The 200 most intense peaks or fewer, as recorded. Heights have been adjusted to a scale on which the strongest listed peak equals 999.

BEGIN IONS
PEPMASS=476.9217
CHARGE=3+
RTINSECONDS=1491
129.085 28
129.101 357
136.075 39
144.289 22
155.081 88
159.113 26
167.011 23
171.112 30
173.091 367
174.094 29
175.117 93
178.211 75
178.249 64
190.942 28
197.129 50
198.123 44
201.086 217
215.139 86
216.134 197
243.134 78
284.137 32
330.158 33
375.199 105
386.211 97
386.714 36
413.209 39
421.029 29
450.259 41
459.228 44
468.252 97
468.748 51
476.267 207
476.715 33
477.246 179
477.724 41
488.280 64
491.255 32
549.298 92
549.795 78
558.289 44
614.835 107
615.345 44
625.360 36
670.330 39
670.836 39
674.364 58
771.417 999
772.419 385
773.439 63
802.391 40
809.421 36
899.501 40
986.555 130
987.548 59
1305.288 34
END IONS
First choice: AELESKPWIAER - near certain, 99%
PTMs: none
Molecular formula: C64H101N17O20
Precursor error: +1.7 ppm
Intensity explained: 64%
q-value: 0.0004
Precursor neutral mass: 1427.743 Da
Order taken from the database: A1-E2, A10-E11
Peak identities: 175.117 -> y1 | 375.199 -> y3 | 488.280 -> y4 | 674.364 -> y5 | 771.417 -> y6 | 386.211 -> y6++ | 899.501 -> y7 | 450.259 -> y7++ | 986.555 -> y8 | 558.289 -> y9++ | 614.835 -> y10++ | 201.086 -> b2 | 549.298 -> y9-H2O++ | 670.836 -> y11-NH3++ | 173.091 -> a2 | 198.123 -> internal SK-H2O | 215.139 -> internal EL-CO | 216.134 -> internal SK | 243.134 -> internal EL | 284.137 -> internal PW | 174.094 -> a2 iso1 | 386.714 -> y6++ iso1 | 549.795 -> y9-H2O++ iso1 | 772.419 -> y6 iso1

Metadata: The analysed material came from Pyropia haitanensis. Sample conditions: material: thalli; treatment: desiccation to 5% relative water content. Proteins were digested with trypsin. The instrument was Orbitrap Fusion Lumos, and the fragmentation method was HCD.